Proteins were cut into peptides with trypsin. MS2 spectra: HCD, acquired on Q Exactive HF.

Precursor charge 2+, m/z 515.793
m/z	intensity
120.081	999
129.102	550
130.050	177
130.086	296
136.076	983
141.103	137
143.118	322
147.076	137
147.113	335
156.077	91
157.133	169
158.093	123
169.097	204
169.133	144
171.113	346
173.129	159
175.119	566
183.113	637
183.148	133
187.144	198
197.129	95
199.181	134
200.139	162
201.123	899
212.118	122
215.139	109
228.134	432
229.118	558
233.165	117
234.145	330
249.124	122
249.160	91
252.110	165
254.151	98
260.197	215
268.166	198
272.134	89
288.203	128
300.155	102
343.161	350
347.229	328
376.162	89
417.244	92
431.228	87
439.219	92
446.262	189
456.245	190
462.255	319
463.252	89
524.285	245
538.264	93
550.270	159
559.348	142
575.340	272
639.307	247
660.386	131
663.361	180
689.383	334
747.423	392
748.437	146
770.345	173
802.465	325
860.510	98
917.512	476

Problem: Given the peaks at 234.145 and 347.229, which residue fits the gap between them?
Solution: That is a gap of 113.084, so it matches leucine or isoleucine (L/I) (residue mass 113.084).

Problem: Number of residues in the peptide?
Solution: 9 residues in total.

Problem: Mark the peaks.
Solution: 129.102 = y1-H2O; 130.086 = y1-NH3; 147.113 = y1; 201.123 = a2; 229.118 = b2; 234.145 = y2; 343.161 = internal DLN; 347.229 = y3; 439.219 = b4-NH3; 456.245 = b4; 462.255 = y4; 575.340 = y5; 689.383 = y6; 802.465 = y7

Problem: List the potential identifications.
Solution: {"LDLNLDLSK": "99%"}

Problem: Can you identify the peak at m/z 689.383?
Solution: You are looking at y6 at m/z 689.383, which corresponds to the last 6 residues (NLDLSK), charge 1+.

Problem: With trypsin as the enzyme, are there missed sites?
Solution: None present.

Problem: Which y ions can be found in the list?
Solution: y1, y2, y3, y4, y5, y6 and y7.

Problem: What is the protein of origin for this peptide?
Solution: NADH dehydrogenase [ubiquinone] flavoprotein 3, mitochondrial (Ndufv3, Q8BK30), residues 81 to 89.